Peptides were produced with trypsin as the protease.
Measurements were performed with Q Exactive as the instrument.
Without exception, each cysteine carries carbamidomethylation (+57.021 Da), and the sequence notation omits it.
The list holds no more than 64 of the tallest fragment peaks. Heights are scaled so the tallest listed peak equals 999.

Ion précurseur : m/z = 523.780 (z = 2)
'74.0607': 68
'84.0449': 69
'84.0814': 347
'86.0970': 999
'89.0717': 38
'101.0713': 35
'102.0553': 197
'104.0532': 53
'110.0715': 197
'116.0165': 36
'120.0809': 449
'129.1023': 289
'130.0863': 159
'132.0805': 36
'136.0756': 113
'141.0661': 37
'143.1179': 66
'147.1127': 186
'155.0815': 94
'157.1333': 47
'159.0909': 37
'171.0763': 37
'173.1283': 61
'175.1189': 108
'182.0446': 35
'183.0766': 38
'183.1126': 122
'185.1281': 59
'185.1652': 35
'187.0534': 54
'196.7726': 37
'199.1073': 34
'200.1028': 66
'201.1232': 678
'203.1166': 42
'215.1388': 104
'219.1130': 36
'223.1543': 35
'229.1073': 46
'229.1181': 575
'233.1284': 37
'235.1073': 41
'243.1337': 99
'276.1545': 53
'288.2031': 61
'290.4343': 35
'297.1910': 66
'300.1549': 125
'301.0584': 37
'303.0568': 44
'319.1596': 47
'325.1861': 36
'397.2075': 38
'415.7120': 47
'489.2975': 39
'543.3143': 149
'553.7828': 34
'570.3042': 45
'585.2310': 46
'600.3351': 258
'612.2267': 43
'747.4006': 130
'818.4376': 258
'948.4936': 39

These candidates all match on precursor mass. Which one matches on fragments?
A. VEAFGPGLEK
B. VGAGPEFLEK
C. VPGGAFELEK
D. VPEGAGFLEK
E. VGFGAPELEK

Answer: A (VEAFGPGLEK).

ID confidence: 99%
Annotation:
147.11 y1 +K
276.15 y2 +E
543.31 y5 +PGL
600.34 y6 +G
747.40 y7 +F
818.44 y8 +A
229.12 b2 +VE
300.15 b3 +A
129.10 y1-H2O
130.09 y1-NH3
201.12 a2
155.08 internal GP
215.14 internal LE-CO
219.11 internal AF
243.13 internal LE
325.19 internal GPGL
397.21 internal PGLE
84.04 immonium E-H2O
84.08 immonium K-NH3
86.10 immonium L/I
102.06 immonium E
120.08 immonium F